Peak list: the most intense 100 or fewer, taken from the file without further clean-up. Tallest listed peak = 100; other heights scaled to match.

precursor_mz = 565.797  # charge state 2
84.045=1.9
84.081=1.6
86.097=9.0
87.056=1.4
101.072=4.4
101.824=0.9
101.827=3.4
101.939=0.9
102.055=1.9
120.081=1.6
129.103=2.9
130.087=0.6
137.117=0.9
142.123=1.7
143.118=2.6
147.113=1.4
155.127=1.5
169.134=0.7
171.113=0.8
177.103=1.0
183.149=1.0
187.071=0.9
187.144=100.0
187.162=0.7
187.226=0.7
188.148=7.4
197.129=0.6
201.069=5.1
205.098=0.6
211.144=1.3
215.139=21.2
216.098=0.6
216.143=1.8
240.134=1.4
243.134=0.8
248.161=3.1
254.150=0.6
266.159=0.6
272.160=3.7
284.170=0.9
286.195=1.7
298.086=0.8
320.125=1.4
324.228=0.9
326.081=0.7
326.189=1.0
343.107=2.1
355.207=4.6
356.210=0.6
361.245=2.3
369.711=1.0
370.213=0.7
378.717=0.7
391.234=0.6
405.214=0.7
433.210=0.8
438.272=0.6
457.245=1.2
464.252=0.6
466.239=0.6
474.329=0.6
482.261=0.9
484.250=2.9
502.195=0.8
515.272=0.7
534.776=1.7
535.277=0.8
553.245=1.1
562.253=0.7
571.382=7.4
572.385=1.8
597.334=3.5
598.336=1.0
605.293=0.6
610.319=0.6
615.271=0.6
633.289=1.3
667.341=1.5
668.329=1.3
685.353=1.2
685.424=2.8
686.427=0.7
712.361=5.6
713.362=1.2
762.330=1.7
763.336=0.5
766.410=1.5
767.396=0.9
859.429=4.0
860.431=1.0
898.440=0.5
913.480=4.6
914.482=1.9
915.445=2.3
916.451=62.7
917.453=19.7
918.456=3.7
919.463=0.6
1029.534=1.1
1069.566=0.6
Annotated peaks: 155.127 (y1), 284.170 (y2), 355.207 (y3), 484.250 (y4), 597.334 (y5), 712.361 (y6), 859.429 (y7), 916.451 (y8), 1029.534 (y9), 515.272 (y9++), 215.139 (b2), 272.160 (b3), 137.117 (y1-H2O), 266.159 (y2-H2O), 466.239 (y4-H2O), 898.440 (y8-H2O), 197.129 (b2-H2O), 254.150 (b3-H2O), 187.144 (a2), 143.118 (internal IG-CO), 171.113 (internal IG), 177.103 (internal GF-CO), 205.098 (internal GF), 243.134 (internal IE), 320.125 (internal GFD), 433.210 (internal IGFD), 84.045 (imm(E-H2O)), 86.097 (imm(L/I)), 102.055 (imm(E)), 120.081 (imm(F)), 188.148 (a2 iso1), 216.143 (b2 iso1), 356.210 (y3 iso1), 598.336 (y5 iso1), 713.362 (y6 iso1), 860.431 (y7 iso1), 917.453 (y8 iso1), 918.456 (y8 iso2), 919.463 (y8 iso3)
Peptide: TIGFDIEAEK[+8.0142]
Match confidence: very strong
Modifications: a heavy SILAC label on K10 | Chemical formula: C44[13C]6H79N9[15N]2O18 | Calculated mass: 1129.5747 Da | Share of listed intensity explained: 75% | Bond coverage: 9 of 9 | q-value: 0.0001 | Source protein: T-complex protein 1 subunit theta (CCT8, Q7K3J0) | Position in protein: 478-487 | Species: Drosophila melanogaster | Observed mass: 1129.579 Da | Order not fixed by the main ion series: none

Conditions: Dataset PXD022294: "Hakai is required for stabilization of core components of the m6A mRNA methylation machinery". The sample is from Drosophila melanogaster. Recorded for this sample: strain: S2R+; material: cells; silac mix: Hakai knockdown (heavy) vs lacZ control knockdown (light), forward. Digest: trypsin. Measured on Q Exactive Plus (HCD).